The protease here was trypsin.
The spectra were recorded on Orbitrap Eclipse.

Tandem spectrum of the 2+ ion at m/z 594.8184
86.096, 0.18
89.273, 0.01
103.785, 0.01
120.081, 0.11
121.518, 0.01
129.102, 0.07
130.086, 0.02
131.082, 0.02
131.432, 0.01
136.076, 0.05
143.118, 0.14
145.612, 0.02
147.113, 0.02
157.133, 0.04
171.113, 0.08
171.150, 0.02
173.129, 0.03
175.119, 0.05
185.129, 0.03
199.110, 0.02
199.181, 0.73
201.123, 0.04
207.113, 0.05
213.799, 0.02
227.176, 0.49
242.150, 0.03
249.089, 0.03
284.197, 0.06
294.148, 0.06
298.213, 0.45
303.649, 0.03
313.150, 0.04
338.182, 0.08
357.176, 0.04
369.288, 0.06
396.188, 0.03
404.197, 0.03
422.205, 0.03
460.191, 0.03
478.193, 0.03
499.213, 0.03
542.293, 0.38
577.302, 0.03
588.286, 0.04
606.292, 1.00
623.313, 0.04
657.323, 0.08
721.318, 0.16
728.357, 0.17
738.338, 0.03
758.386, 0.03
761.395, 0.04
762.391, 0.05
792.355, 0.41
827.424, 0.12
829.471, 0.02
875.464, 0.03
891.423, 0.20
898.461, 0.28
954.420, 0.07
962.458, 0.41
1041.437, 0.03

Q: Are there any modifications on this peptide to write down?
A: Yes, record oxidation on M10.

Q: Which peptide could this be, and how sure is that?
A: LLAVADPSQM[Oxidation]K, probability 99%

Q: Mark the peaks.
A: L/I immonium (86.10), y1-H2O (129.10), y1-NH3 (130.09), AV-CO internal (143.12), y1 (147.11), LA-CO internal (157.13), AV internal (171.11), LA internal (185.13), a2 (199.18), b2 (227.18), AVA internal (242.15), LAV internal (284.20), y2 (294.15), b3 (298.21), y5²⁺ (303.65), PSQ internal (313.15), AVAD internal (357.18), y3-H2O (404.20), y3 (422.21), y5-CH4SO (542.29), y5-H2O (588.29), y5 (606.29), y6-CH4SO (657.32), y6 (721.32), y7-CH4SO (728.36), y7 (792.36), y8-CH4SO (827.42), y8 (891.42), y9-CH4SO (898.46), y9 (962.46)

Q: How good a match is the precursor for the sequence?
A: Calc. m/z 594.8183, error +0.2 ppm.

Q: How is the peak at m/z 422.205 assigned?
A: That's y3 at m/z 422.205, in other words the last 3 residues (QMK), charge 1+.